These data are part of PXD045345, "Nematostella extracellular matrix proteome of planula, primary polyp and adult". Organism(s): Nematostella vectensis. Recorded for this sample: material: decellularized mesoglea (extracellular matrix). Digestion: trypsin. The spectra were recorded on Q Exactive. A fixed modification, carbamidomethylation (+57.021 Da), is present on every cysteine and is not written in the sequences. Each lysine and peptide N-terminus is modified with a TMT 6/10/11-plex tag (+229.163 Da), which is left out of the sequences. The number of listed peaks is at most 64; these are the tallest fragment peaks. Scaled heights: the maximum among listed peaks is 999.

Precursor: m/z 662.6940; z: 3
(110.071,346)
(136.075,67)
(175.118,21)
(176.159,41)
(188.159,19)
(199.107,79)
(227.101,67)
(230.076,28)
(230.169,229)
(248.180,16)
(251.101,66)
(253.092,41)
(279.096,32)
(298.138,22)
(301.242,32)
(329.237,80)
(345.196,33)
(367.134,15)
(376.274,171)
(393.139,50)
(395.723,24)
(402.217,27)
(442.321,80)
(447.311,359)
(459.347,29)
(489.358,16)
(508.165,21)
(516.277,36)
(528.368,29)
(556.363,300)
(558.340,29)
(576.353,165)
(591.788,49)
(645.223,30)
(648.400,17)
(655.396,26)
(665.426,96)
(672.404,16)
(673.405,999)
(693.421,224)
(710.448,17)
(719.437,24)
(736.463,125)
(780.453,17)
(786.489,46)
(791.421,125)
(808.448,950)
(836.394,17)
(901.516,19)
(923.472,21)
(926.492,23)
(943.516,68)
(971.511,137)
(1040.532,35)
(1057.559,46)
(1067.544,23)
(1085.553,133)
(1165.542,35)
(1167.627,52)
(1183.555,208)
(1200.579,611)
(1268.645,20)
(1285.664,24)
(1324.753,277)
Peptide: VLNHDYNDIPEAK
Confidence in the match: 0.99
Theoretical neutral mass: 1985.0624 Da; Explained intensity: 86%; Backbone bonds with an ion: 12 of 12; Protein: phenylalanine--tRNA ligase (NEMVEDRAFT_v1g172762, A7SP79); Protein positions: 143-155; Organism: Nematostella vectensis; Stretches of unproven order: none
Peak identities: 110.071 [H immonium]; 136.075 [Y immonium]; 199.107 [PE-CO internal]; 227.101 [PE internal]; 230.076 [ND internal]; 230.169 [cleaved tag]; 251.101 [DY-CO internal]; 253.092 [HD internal]; 279.096 [DY internal]; 298.138 [PEA internal]; 301.242 [a1+]; 329.237 [b1+]; 367.134 [NHD internal]; 376.274 [y1+]; 393.139 [DYN internal]; 395.723 [b5-H2O++]; 442.321 [b2+]; 447.311 [y2+]; 508.165 [DYND internal]; 528.368 [a3+]; 556.363 [b3+]; 558.340 [y3-H2O+]; 576.353 [y3+]; 591.788 [b8-H2O++]; 655.396 [y4-H2O+]; 665.426 [a4+]; 673.405 [y4+]; 693.421 [b4+]; 780.453 [a5+]; 786.489 [y5+]; 791.421 [b5-NH3+]; 808.448 [b5+]; 901.516 [y6+]; 943.516 [a6+]; 971.511 [b6+]; 1057.559 [a7+]; 1067.544 [b7-H2O+]; 1085.553 [b7+]; 1183.555 [b8-NH3+]; 1200.579 [b8+]